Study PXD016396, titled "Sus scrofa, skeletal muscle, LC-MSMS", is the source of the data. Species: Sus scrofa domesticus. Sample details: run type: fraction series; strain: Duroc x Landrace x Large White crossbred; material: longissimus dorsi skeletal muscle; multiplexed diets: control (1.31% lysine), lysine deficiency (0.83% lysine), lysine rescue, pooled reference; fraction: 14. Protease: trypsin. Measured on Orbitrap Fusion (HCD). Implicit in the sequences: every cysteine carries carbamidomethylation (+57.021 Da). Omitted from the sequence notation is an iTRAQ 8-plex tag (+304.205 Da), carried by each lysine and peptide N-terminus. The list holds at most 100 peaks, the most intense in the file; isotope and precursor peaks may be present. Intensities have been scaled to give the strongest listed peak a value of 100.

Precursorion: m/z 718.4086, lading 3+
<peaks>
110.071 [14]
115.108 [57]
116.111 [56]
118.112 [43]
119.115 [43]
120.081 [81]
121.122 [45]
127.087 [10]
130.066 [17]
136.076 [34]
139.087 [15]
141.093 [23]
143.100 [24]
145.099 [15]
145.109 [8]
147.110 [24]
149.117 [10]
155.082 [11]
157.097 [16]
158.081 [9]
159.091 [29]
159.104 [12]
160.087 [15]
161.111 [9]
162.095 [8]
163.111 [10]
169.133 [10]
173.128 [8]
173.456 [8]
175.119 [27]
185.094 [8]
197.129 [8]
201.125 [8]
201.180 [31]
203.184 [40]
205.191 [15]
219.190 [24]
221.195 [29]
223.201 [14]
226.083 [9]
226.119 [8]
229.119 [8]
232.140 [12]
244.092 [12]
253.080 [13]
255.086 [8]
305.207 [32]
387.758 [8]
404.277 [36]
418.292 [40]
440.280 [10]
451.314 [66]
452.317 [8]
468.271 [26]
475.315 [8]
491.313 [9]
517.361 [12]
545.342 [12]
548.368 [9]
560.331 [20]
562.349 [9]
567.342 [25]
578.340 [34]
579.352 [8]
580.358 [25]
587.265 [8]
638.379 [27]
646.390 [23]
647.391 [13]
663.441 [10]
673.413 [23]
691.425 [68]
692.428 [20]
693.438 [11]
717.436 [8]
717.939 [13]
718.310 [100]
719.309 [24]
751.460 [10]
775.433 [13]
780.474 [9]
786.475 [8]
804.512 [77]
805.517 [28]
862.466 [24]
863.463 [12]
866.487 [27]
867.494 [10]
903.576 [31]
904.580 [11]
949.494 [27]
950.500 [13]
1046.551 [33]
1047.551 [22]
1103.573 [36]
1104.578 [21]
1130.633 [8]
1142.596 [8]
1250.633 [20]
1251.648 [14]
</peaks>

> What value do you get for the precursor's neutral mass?
Neutral mass = 3 × (m/z − 1.00728) = 2152.204 Da.

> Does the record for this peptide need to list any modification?
No, there is none to report.

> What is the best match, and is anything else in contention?
* VSSLLVFGPSSETSLLGR (near certain)

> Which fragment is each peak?
115.108: tag reporter, 116.111: tag reporter, 118.112: tag reporter, 119.115: tag reporter, 121.122: tag reporter, 175.119: y_1, 232.140: y_2, 404.277: b_1, 491.313: b_2, 545.342: y_5, 560.331: b_3-H2O, 578.340: b_3, 646.390: y_6, 647.391: y_6 isotope, 673.413: b_4-H2O, 691.425: b_4, 692.428: b_4 isotope, 693.438: b_4 2nd isotope, 775.433: y_7, 804.512: b_5, 805.517: b_5 isotope, 862.466: y_8, 863.463: y_8 isotope, 903.576: b_6, 904.580: b_6 isotope, 949.494: y_9, 950.500: y_9 isotope, 1046.551: y_10, 1047.551: y_10 isotope, 1103.573: y_11, 1104.578: y_11 isotope, 1250.633: y_12

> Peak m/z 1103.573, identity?
m/z 1103.573 is due to y_11, that is, the last 11 residues (GPSSETSLLGR), charge 1+.

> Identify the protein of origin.
Alpha-protein kinase 3 (ALPK3, A0A8D0T162), residues 1601 to 1618.

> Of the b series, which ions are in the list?
b1, b2, b3, b4, b5 and b6.